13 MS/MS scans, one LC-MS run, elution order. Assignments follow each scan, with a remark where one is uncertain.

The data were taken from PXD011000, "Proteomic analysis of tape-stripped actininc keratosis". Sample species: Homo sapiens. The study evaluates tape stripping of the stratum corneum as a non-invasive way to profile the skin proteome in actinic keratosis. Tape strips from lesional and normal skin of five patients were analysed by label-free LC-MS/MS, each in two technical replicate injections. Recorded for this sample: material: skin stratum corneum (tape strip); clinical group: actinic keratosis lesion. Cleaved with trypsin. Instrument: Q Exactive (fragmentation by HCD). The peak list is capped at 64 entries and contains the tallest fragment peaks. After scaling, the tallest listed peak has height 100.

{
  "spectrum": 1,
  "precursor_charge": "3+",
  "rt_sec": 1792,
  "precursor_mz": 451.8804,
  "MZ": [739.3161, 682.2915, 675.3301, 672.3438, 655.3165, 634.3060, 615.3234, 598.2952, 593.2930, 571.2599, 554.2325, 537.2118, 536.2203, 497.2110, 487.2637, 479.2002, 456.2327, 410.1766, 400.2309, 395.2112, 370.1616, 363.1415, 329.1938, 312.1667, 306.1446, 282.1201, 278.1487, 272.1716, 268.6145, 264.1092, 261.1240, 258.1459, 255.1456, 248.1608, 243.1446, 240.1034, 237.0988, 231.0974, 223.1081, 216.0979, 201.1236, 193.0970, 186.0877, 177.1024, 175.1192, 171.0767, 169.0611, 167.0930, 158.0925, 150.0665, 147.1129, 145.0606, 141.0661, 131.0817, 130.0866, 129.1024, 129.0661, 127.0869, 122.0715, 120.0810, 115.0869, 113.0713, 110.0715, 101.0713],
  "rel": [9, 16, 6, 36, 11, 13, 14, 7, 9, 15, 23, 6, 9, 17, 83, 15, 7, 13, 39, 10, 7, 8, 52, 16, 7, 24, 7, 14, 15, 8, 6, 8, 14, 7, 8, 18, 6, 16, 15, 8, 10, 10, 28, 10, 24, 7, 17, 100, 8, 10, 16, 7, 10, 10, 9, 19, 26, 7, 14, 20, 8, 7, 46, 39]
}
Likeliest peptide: (cam)-HSQSGQGQSAGPR [tentative, 50%]; alternatively H(cam)SQSGQGQSAGPR [doubtful, 25%]; alternatively another sequence or form [doubtful, 25%]
Precursor neutral mass: 1352.619 Da
Labelled peaks for the leading candidate: a1 at 167.09 | y5 at 487.26 | y3 at 329.19 | imm(H) at 110.07 | y4 at 400.23 | imm(Q) at 101.07 | y7 at 672.34 | GQ internal at 186.09 | AG internal at 129.07 | y1 at 175.12 | b2 at 282.12 | b5 at 554.23 | b4-H2O++ at 240.10 | b4 at 497.21 | y3-NH3 at 312.17 | b6 at 682.29 | b5-H2O++ at 268.61 | b4-H2O at 479.20 | y6 at 615.32 | y2-NH3 at 255.15 | y2 at 272.17 | b3 at 410.18 | y7-NH3 at 655.32 | b5-H2O at 536.22 | b7 at 739.32 | y1-NH3 at 158.09 | b2-H2O at 264.11 | SQ internal at 216.10 | b7++ at 370.16 | y6-NH3 at 598.30 | SG internal at 145.06 | b5-NH3 at 537.21

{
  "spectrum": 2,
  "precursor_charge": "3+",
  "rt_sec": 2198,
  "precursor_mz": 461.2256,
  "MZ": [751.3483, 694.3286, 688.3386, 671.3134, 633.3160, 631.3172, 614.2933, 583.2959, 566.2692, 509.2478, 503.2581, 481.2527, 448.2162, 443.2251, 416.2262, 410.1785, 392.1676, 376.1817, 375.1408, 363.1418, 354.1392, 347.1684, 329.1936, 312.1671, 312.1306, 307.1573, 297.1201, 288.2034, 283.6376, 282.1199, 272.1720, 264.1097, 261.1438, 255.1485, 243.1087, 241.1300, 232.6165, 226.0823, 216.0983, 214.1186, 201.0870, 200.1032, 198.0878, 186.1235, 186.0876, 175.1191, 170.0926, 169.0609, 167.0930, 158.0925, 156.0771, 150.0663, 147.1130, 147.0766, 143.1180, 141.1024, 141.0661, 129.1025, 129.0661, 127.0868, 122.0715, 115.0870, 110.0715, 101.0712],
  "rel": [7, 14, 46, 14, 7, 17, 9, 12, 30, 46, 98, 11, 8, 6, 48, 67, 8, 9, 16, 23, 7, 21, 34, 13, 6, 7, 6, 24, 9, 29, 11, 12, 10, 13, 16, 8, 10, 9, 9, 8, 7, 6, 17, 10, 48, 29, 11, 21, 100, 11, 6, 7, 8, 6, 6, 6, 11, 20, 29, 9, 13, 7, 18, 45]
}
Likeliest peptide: (cam)-HSQVGQGQSSGPR [tentative, 45%]; alternatively H(cam)SQVGQGQSSGPR [doubtful, 25%]; alternatively another sequence or form [doubtful, 30%]
Precursor neutral mass: 1380.655 Da
Labelled peaks for the leading candidate: a1 at 167.09 | y5 at 503.26 | b3 at 410.18 | y4 at 416.23 | GQ internal at 186.09 | b4 at 509.25 | y7 at 688.34 | imm(Q) at 101.07 | y3 at 329.19 | b5 at 566.27 | b2 at 282.12 | y1 at 175.12 | imm(H) at 110.07 | SQ-H2O internal at 198.09 | y6 at 631.32 | GQG internal at 243.11 | y7-NH3 at 671.31 | b6 at 694.33 | y3-NH3 at 312.17 | y2-NH3 at 255.15 | b2-H2O at 264.11 | y1-NH3 at 158.09 | y2 at 272.17 | a4 at 481.25 | b5++ at 283.64 | y6-NH3 at 614.29 | SQ internal at 216.10 | b7++ at 376.18 | b3-H2O at 392.17 | b7 at 751.35 | y6-H2O++ at 307.16 | y4-NH3++ at 200.10

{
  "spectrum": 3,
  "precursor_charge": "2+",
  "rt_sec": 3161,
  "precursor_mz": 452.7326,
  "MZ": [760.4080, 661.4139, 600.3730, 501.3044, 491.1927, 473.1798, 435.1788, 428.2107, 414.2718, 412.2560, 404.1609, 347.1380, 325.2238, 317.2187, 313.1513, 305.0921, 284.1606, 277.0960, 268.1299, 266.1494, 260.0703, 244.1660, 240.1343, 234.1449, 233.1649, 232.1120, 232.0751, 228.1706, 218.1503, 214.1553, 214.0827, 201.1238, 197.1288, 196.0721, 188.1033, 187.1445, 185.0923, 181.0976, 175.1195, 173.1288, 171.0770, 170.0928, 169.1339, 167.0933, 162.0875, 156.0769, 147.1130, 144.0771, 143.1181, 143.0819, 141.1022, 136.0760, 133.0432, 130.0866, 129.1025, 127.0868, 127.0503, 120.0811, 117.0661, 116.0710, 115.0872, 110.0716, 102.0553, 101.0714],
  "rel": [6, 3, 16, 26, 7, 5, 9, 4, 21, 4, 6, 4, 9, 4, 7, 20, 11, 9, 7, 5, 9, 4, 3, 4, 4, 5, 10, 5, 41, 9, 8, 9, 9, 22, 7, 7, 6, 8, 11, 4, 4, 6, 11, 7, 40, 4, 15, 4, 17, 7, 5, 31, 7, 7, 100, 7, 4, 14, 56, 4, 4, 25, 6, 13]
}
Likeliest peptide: (cam)-SC(cam)VSPVKA [fairly confident, 85%]; alternatively another sequence or form [doubtful, 15%]
Monoisotopic mass: 903.4484 Da
Precursor neutral mass: 903.451 Da
Labelled peaks: a1 at 117.07 | y2 at 218.15 | y5 at 501.30 | y4 at 414.27 | b2 at 305.09 | y6 at 600.37 | VSP internal at 284.16 | y2-NH3 at 201.12 | a2 at 277.10 | PVK internal at 325.22 | imm(C(cam)) at 133.04 | b4 at 491.19 | b3 at 404.16 | y7 at 760.41 | b4-H2O at 473.18 | VSP-H2O internal at 266.15 | SPVK internal at 412.26 | y3 at 317.22 | C(cam)VS internal at 347.14

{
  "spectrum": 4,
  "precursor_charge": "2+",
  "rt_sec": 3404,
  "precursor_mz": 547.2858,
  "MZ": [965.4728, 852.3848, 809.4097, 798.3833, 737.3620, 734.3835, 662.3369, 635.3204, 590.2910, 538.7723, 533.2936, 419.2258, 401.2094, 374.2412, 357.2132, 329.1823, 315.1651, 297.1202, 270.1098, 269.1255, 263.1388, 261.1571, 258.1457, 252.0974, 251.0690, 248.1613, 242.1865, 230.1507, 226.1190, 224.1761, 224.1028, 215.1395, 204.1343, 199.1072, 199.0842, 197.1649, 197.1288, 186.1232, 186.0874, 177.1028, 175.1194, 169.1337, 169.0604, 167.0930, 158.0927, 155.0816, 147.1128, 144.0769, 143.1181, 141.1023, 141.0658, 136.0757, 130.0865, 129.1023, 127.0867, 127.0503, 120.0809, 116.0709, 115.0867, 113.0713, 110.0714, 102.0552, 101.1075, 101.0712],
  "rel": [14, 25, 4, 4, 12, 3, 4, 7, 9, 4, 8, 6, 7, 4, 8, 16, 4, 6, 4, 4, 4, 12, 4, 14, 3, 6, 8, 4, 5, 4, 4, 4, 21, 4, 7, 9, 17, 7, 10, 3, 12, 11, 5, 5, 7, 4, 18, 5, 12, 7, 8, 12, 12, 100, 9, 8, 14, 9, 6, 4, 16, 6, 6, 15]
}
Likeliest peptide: KLDFGNSQGK [confident, 99%]
Monoisotopic mass: 1092.5564 Da
Precursor neutral mass: 1092.557 Da
Labelled peaks: y1-H2O at 129.10 | y8 at 852.38 | y2 at 204.13 | y1 at 147.11 | imm(Q) at 101.07 | y9 at 965.47 | imm(F) at 120.08 | y7 at 737.36 | y1-NH3 at 130.09 | y6 at 590.29 | b3 at 357.21 | b2 at 242.19 | y2-H2O at 186.12 | a1 at 101.11 | y4 at 419.23 | y3-NH3 at 315.17 | b2-H2O at 224.18 | precursor-NH3++ at 538.77

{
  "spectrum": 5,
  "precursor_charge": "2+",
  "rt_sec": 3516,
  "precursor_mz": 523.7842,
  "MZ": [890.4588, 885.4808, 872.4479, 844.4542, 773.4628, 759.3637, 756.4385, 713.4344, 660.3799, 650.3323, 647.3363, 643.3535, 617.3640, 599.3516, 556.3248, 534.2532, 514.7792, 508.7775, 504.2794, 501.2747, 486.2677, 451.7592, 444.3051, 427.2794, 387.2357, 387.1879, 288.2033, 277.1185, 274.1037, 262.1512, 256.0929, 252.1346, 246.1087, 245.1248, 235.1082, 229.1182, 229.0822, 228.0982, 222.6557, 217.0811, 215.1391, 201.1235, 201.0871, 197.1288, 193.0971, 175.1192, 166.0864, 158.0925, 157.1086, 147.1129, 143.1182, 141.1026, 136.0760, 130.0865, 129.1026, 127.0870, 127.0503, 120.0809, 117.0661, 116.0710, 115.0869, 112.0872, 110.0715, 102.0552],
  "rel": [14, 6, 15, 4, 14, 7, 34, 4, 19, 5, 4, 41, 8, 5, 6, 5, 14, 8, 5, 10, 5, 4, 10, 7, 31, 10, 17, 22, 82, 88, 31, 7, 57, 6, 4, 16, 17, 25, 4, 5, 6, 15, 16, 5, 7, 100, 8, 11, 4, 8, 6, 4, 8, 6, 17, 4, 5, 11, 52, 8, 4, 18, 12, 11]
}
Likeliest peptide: (cam)-SEISELRR [leaning, 80%]; alternatively (cam)-SEISERLR [doubtful, 5%]; alternatively another sequence or form [doubtful, 15%]
Precursor neutral mass: 1045.554 Da
Labelled peaks for the leading candidate: y1 at 175.12 | b2 at 274.10 | a2 at 246.11 | a1 at 117.07 | y5-NH3 at 643.35 | y6-NH3 at 756.44 | b2-H2O at 256.09 | y6++ at 387.24 | y5 at 660.38 | imm(R-NH3) at 112.09 | IS internal at 201.12 | b7 at 872.45 | precursor-H2O++ at 514.78 | y6 at 773.46 | imm(E) at 102.06 | y1-NH3 at 158.09 | y3 at 444.31 | b3 at 387.19 | y3-NH3 at 427.28 | y7-NH3 at 885.48 | y4-NH3 at 556.32 | SELR internal at 486.27 | SE internal at 217.08 | a7 at 844.45 | y1-H2O at 157.11 | y7++ at 451.76

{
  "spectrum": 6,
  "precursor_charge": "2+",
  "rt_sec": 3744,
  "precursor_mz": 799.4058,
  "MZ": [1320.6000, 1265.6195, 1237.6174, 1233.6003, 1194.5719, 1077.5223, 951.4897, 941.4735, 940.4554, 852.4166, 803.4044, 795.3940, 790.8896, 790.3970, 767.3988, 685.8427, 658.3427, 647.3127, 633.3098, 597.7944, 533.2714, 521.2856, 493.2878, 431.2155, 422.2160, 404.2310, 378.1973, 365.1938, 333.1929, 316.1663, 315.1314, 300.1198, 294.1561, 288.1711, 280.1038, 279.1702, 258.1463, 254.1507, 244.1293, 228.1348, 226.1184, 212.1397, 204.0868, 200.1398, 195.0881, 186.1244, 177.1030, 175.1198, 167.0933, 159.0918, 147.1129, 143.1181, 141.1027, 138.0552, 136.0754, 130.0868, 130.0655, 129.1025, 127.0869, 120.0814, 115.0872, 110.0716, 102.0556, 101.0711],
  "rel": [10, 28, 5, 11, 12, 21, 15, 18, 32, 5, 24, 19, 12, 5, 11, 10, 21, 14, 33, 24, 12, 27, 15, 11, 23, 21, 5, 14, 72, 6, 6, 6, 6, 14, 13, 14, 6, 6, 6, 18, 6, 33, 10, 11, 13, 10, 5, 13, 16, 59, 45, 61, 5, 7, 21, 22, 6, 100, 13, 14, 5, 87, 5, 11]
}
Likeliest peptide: (cam)-LGHGVHHGVNEAWK [leaning, 75%]; alternatively another sequence or form [doubtful, 25%]
Precursor neutral mass: 1596.797 Da
Labelled peaks: y1-H2O at 129.10 | imm(H) at 110.07 | y2 at 333.19 | a1 at 143.12 | imm(W) at 159.09 | y1 at 147.11 | b12++ at 633.31 | y8 at 940.46 | b12 at 1265.62 | b5 at 521.29 | b11++ at 597.79 | y7 at 803.40 | b4 at 422.22 | y1-NH3 at 130.09 | y9 at 1077.52 | b6 at 658.34 | y3 at 404.23 | b7 at 795.39 | b2 at 228.13 | GH-CO internal at 167.09 | a5 at 493.29 | b9 at 951.49 | b3 at 365.19 | y5 at 647.31 | GH internal at 195.09 | precursor-NH3++ at 790.89 | y4 at 533.27 | b11 at 1194.57 | y11 at 1233.60 | HGVH internal at 431.22 | a2 at 200.14 | y12++ at 685.84 | HGV internal at 294.16 | NEA internal at 315.13 | y2-NH3 at 316.17 | precursor-H2O++ at 790.40 | b8 at 852.42 | imm(E) at 102.06 | a12 at 1237.62

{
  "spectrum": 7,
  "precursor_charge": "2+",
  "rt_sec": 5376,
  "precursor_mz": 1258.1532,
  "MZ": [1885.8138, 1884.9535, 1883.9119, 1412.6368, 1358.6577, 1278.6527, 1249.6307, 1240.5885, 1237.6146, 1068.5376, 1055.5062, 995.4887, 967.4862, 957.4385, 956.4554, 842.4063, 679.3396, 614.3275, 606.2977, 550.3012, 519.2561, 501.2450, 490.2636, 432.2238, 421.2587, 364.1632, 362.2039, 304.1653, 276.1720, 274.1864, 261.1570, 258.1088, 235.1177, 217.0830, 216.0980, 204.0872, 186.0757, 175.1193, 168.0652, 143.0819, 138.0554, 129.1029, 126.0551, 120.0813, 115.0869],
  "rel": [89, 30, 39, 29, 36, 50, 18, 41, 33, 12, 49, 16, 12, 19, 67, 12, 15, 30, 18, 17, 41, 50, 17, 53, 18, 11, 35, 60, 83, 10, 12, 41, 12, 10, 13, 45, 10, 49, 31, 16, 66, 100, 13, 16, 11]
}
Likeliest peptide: (cam)-VFQSLPHENKPLTLSNYQTNK [leaning, 75%]; alternatively another sequence or form [doubtful, 25%]
Precursor neutral mass: 2514.292 Da
Labelled peaks: a1 at 129.10 | a2 at 276.17 | b2 at 304.17 | b3 at 432.22 | b4-H2O at 501.25 | y11 at 1278.65 | b4 at 519.26 | y3 at 362.20 | b10 at 1237.61 | b5-H2O at 614.33 | precursor-NH3++ at 1249.63 | PHENK internal at 606.30 | y4 at 490.26 | imm(F) at 120.08 | b8 at 995.49 | QS internal at 216.10 | PH internal at 235.12 | y2 at 261.16 | y8 at 967.49 | y9 at 1068.54 | PHE internal at 364.16

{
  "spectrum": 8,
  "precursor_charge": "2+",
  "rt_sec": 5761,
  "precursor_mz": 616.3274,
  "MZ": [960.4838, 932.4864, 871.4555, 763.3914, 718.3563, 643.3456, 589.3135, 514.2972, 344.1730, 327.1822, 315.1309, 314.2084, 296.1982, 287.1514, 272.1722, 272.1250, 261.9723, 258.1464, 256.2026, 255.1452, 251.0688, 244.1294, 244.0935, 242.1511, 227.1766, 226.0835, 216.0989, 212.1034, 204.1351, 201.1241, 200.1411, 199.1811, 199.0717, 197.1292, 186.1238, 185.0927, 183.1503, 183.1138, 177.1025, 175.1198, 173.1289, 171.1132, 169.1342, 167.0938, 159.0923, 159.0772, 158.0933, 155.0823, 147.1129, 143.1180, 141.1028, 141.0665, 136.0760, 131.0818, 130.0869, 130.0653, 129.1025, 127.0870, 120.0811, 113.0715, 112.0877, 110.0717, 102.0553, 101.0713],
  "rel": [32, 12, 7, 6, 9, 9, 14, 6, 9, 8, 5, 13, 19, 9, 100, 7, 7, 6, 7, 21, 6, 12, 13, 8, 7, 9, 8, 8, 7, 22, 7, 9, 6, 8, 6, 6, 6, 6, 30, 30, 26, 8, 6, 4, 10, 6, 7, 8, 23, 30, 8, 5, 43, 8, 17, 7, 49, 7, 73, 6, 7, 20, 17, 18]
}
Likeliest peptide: (cam)-FRIDELEPR [leaning, 65%]; alternatively another sequence or form [doubtful, 35%]
Precursor neutral mass: 1230.640 Da
Labelled peaks: y2 at 272.17 | imm(F) at 120.08 | b7 at 960.48 | y1 at 175.12 | a1 at 177.10 | y2-NH3 at 255.15 | imm(E) at 102.06 | b4 at 589.31 | a7 at 932.49 | b5 at 718.36 | y5 at 643.35 | b2-NH3 at 344.17 | y1-NH3 at 158.09 | y7 at 871.46 | imm(R-NH3) at 112.09 | y4 at 514.30

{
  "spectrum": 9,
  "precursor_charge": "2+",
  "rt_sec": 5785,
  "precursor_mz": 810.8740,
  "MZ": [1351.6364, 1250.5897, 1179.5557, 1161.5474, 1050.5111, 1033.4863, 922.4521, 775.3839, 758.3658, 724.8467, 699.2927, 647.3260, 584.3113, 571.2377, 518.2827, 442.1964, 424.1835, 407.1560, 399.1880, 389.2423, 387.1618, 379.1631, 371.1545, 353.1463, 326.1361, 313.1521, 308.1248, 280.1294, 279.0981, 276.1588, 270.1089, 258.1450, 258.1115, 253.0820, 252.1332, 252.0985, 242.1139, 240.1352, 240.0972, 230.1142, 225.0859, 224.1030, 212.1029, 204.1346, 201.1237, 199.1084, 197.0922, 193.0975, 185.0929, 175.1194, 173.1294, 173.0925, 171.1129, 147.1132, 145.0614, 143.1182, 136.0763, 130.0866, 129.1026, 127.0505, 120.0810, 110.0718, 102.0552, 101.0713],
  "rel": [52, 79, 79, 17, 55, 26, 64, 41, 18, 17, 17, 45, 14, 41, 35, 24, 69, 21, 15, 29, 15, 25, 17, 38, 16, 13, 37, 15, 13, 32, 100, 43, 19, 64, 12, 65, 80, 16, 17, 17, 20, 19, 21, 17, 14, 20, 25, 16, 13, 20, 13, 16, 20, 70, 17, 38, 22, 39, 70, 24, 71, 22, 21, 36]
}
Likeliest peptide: (cam)-DPTAEQFQEELEK [fairly confident, 90%]
Monoisotopic mass: 1619.7315 Da
Precursor neutral mass: 1619.733 Da
Labelled peaks: b2 at 270.11 | a2 at 242.11 | y10 at 1250.59 | y9 at 1179.56 | imm(F) at 120.08 | y1 at 147.11 | y1-H2O at 129.10 | b4-H2O at 424.18 | b2-H2O at 252.10 | y7 at 922.45 | y8 at 1050.51 | y11 at 1351.64 | y5 at 647.33 | y2-H2O at 258.15 | b5 at 571.24 | y6 at 775.38 | y1-NH3 at 130.09 | b3-H2O at 353.15 | imm(Q) at 101.07 | y4 at 518.28 | y2 at 276.16 | y3 at 389.24 | y8-NH3 at 1033.49 | b4 at 442.20 | imm(E) at 102.06 | PT-CO internal at 171.11 | PT internal at 199.11 | y12++ at 724.85 | b3 at 371.15 | b6 at 699.29 | y9-H2O at 1161.55 | a1 at 145.06 | TA internal at 173.09 | PTAE internal at 399.19

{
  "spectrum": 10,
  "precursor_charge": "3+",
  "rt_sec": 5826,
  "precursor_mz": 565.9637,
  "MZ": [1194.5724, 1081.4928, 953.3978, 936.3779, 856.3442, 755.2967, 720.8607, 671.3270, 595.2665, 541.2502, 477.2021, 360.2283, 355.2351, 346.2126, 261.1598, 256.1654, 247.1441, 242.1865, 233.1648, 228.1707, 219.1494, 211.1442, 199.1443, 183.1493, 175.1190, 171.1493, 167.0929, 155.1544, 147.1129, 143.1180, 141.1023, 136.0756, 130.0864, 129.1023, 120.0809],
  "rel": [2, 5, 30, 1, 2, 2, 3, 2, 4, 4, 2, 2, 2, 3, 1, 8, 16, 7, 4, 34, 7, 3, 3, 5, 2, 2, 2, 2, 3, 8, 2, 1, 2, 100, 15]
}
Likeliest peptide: (cam)-VVVFIKPTC(cam)PYC(cam)R [leaning, 70%]; alternatively another sequence or form [doubtful, 30%]
Precursor neutral mass: 1694.869 Da
Labelled peaks: a1 at 129.10 | a2 at 228.17 | y7 at 953.40 | VF internal at 247.14 | imm(F) at 120.08 | b2 at 256.17 | VF-CO internal at 219.15 | IK internal at 242.19 | y8 at 1081.49 | y8++ at 541.25 | y4 at 595.27 | FI-CO internal at 233.16 | VV internal at 199.14 | VVF internal at 346.21 | y11++ at 720.86 | y7++ at 477.20 | y1 at 175.12 | b3 at 355.24 | y6 at 856.34 | y9 at 1194.57 | VV-CO internal at 171.15 | VFI internal at 360.23 | y5 at 755.30 | y10++ at 671.33 | y7-NH3 at 936.38 | FI internal at 261.16 | imm(Y) at 136.08

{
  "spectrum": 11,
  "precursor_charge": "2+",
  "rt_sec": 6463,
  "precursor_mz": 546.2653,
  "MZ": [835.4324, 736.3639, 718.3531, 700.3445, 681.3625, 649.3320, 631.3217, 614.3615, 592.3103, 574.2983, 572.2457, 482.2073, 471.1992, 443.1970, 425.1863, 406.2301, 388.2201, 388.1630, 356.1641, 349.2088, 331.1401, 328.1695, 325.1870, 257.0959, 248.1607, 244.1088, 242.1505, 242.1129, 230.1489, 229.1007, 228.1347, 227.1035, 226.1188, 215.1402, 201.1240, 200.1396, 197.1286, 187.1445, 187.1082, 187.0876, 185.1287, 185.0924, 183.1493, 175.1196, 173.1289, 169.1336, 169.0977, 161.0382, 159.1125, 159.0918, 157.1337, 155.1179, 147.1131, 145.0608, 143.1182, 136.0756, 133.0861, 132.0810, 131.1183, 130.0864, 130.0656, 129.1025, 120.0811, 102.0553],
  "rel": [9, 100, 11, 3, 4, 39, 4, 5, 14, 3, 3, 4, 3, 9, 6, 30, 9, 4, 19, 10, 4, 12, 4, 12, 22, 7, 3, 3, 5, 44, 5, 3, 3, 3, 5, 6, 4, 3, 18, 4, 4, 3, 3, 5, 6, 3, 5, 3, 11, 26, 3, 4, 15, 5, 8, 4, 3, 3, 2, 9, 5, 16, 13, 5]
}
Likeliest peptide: C(pyrocam)LVSGWGTTK [leaning, 75%]; alternatively another sequence or form [doubtful, 25%]
Precursor neutral mass: 1090.516 Da
Labelled peaks: y7 at 736.36 | a2 at 229.10 | y6 at 649.33 | y4 at 406.23 | imm(W) at 159.09 | y2 at 248.16 | b3 at 356.16 | VS internal at 187.11 | y1-H2O at 129.10 | y1 at 147.11 | y5 at 592.31 | a3 at 328.17 | b2 at 257.10 | VS-CO internal at 159.11 | y7-H2O at 718.35 | y3 at 349.21 | y1-NH3 at 130.09 | y8 at 835.43 | y4-H2O at 388.22 | b4 at 443.20 | GW internal at 244.11 | b4-H2O at 425.19 | y2-H2O at 230.15 | VS-H2O internal at 169.10 | SG internal at 145.06 | b5-H2O at 482.21 | SGWG internal at 388.16 | y6-H2O at 631.32 | SGW internal at 331.14 | y5-H2O at 574.30

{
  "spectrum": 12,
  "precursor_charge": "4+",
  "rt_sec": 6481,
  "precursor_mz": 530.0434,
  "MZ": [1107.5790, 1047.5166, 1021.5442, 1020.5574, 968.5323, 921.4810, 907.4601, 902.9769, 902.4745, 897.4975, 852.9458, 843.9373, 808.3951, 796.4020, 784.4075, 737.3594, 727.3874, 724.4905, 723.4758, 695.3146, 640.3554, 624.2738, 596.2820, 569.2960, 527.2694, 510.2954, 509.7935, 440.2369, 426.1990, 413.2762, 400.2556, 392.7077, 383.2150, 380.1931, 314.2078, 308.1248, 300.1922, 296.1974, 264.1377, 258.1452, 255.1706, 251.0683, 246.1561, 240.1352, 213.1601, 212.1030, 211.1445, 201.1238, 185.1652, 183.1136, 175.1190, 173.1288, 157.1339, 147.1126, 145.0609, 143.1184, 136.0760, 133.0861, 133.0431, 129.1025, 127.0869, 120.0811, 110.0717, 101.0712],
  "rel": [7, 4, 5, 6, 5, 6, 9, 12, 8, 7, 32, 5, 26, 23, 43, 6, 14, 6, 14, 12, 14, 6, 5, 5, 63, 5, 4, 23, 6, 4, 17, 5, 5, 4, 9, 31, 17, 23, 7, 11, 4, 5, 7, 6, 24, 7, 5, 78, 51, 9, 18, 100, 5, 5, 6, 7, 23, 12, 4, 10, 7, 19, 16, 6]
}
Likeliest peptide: ISLVLGGDH(cam)SLAIGSISGHAR [leaning, 70%]; alternatively ISLVLGGD(cam)HSLAIGSISGHAR [doubtful, 5%]; alternatively another sequence or form [doubtful, 25%]
Precursor neutral mass: 2116.144 Da
Labelled peaks for the leading candidate: a2 at 173.13 | b2 at 201.12 | y5 at 527.27 | LV-CO internal at 185.17 | y8 at 784.41 | y17++ at 852.95 | LV internal at 213.16 | b3-H2O at 296.20 | y4 at 440.24 | y16++ at 796.40 | y1 at 175.12 | SLV internal at 300.19 | imm(H) at 110.07 | y6 at 640.36 | y7 at 727.39 | y18++ M+1 at 902.98 | IGS internal at 258.15 | b2-H2O at 183.11 | b3 at 314.21 | y18++ at 902.47 | y5++ at 264.14 | y9 at 897.50 | y2 at 246.16 | GS internal at 145.06 | IGS-H2O internal at 240.14 | y10 at 968.53 | y8++ at 392.71 | y17-H2O++ at 843.94 | y3 at 383.22 | b4 at 413.28

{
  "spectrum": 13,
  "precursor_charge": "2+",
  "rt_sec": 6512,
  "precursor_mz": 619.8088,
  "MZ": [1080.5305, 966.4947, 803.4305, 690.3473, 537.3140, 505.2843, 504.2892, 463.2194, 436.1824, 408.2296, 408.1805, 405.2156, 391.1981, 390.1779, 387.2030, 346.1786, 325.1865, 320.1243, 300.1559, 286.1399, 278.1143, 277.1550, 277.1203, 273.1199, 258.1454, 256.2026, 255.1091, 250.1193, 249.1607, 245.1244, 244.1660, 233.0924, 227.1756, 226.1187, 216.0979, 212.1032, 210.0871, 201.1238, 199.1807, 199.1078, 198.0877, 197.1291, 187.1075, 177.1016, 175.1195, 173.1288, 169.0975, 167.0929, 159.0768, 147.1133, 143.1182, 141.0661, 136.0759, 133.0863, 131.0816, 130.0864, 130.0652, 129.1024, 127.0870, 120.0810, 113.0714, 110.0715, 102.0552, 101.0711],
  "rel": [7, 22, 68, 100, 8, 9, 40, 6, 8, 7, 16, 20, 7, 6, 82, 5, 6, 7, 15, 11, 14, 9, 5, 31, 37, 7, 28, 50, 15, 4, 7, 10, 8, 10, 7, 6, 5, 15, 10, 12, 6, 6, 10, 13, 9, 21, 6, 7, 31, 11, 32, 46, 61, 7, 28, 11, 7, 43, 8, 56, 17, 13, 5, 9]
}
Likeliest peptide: GTNYLADVFE(-h2o)K [fairly confident, 85%]; alternatively another sequence or form [doubtful, 15%]
Monoisotopic mass: 1237.5979 Da
Precursor neutral mass: 1237.603 Da
Labelled peaks: y6 at 690.35 | y3-H2O at 387.20 | y7 at 803.43 | imm(Y) at 136.08 | imm(F) at 120.08 | NY-CO internal at 250.12 | b2-H2O at 141.07 | y1-H2O at 129.10 | y2 at 258.15 | b3 at 273.12 | b2 at 159.08 | b3-H2O at 255.11 | a2 at 131.08 | y8 at 966.49 | y3 at 405.22 | YL-CO internal at 249.16 | LAD internal at 300.16 | NY internal at 278.11 | y1-NH3 at 130.09 | ADV internal at 286.14 | y1 at 147.11 | YL internal at 277.16 | b4 at 436.18 | TN internal at 216.10 | NYL internal at 391.20 | y9 at 1080.53 | TN-H2O internal at 198.09 | YLAD internal at 463.22 | a3 at 245.12